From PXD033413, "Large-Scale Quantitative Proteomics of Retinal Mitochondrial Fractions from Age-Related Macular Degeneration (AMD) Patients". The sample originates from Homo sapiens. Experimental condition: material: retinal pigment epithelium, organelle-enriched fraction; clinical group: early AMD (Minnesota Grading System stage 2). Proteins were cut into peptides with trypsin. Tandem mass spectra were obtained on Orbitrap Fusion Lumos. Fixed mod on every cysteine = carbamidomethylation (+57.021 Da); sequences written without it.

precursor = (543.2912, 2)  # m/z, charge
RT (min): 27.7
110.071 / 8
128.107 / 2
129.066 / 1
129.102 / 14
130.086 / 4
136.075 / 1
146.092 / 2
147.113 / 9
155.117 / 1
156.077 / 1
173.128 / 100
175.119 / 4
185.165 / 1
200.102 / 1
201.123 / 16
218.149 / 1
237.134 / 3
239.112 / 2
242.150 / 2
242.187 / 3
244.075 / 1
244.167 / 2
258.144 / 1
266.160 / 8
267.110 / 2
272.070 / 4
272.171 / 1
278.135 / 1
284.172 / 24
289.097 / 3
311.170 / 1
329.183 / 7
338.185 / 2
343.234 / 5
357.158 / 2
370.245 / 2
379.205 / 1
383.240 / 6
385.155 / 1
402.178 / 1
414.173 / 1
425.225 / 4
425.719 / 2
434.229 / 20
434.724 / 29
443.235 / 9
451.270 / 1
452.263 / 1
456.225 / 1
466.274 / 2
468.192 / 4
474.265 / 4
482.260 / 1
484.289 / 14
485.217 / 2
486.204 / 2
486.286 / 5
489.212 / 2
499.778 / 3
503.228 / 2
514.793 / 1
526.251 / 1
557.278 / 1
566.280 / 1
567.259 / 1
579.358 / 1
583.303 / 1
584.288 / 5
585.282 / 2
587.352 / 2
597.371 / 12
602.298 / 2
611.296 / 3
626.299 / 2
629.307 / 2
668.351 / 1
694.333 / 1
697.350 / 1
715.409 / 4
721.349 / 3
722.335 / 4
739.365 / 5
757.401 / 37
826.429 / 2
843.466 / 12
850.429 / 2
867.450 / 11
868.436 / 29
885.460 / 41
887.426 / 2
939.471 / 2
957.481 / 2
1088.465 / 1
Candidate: SIQCLTVHK [99%]
Calculated mass: 1084.5699 Da | Precursor error: -1.9 ppm | Share of listed intensity explained: 76% | Bond coverage: 8 of 8 | Taxon: Homo sapiens
What each peak is: 147.11 is y_1; 284.17 is y_2; 383.24 is y_3; 484.29 is y_4; 597.37 is y_5; 757.40 is y_6; 379.21 is y_6 2+; 885.46 is y_7; 443.24 is y_7 2+; 499.78 is y_8 2+; 201.12 is b_2; 329.18 is b_3; 489.21 is b_4; 602.30 is b_5; 939.47 is b_8; 129.10 is y_1-H2O; 130.09 is y_1-NH3; 266.16 is y_2-H2O; 466.27 is y_4-H2O; 579.36 is y_5-H2O; 867.45 is y_7-H2O; 868.44 is y_7-NH3; 434.23 is y_7-H2O 2+; 434.72 is y_7-NH3 2+; 311.17 is b_3-H2O; 584.29 is b_5-H2O; 173.13 is a_2; 237.13 is internal-VH; 242.15 is internal-IQ; 289.10 is internal-QC; 338.19 is internal-TVH; 402.18 is internal-IQC; 503.23 is internal-QCLT; 110.07 is immonium H
Looks chimeric with: IKQQIALDR (2+), giving 175.12 is y_1; 242.19 is b_2; 370.25 is b_3; 474.27 is y_4; 587.35 is y_5; 715.41 is y_6; 843.47 is y_7